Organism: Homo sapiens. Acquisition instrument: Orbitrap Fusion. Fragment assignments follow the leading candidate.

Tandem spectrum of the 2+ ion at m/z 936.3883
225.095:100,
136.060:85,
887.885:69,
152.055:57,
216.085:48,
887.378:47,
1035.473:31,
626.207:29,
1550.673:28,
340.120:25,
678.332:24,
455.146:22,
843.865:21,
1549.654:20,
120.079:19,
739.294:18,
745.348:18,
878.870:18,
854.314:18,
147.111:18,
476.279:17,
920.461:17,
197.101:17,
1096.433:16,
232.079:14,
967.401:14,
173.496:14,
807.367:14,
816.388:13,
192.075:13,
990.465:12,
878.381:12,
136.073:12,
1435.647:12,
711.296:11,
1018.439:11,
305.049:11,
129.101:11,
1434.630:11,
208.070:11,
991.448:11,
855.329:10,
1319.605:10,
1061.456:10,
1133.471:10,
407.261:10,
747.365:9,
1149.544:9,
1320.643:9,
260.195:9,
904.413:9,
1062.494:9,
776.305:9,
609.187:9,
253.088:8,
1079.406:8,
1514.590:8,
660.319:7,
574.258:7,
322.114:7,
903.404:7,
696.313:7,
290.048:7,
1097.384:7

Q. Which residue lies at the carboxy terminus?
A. The residue is lysine (K).

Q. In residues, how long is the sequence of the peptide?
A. The peptide has 16 residues.

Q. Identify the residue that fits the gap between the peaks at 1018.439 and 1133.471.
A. Taking the difference yields 115.032, in agreement with aspartate (D), residue mass 115.027.

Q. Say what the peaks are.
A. 147.111 [y1] | 260.195 [y2] | 407.261 [y3] | 574.258 [y4] | 776.305 [y6] | 1018.439 [y8] | 1133.471 [y9] | 225.095 [b2] | 340.120 [b3] | 455.146 [b4] | 626.207 [b6] | 739.294 [b7] | 854.314 [b8] | 967.401 [b9] | 1096.433 [b10] | 129.101 [y1-H2O] | 476.279 [y4-H3PO4] | 678.332 [y6-H3PO4] | 807.367 [y7-H3PO4] | 920.461 [y8-H3PO4] | 1035.473 [y9-H3PO4] | 1319.605 [y12-H3PO4] | 660.319 [y12-H3PO4^2] | 1434.630 [y13-H3PO4] | 1549.654 [y14-H3PO4] | 843.865 [y15-H3PO4^2] | 322.114 [b3-H2O] | 609.187 [b6-NH3] | 1079.406 [b10-NH3] | 1514.590 [b14-H3PO4] | 197.101 [a2] | 711.296 [a7] | 887.378 [prec-H3PO4^2] | 253.088 [int. HD] | 120.079 [immonium F] | 855.329 [b8+i] | 887.885 [prec-H3PO4^2+i] | 1435.647 [y13-H3PO4+i] | 1550.673 [y14-H3PO4+i]

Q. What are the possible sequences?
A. SHDDGNIDLESDS(ph)FLK
Chance of being right: 98%
Next best: none found

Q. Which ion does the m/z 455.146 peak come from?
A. Ion b4 is the peak at m/z 455.146: the first 4 residues (SHDD), charge 1+.

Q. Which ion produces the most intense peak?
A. m/z 225.095 is assigned as b2, that is, the first 2 residues (SH), charge 1+.

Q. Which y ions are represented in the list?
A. y1, y2, y3, y4, y6, y8 and y9.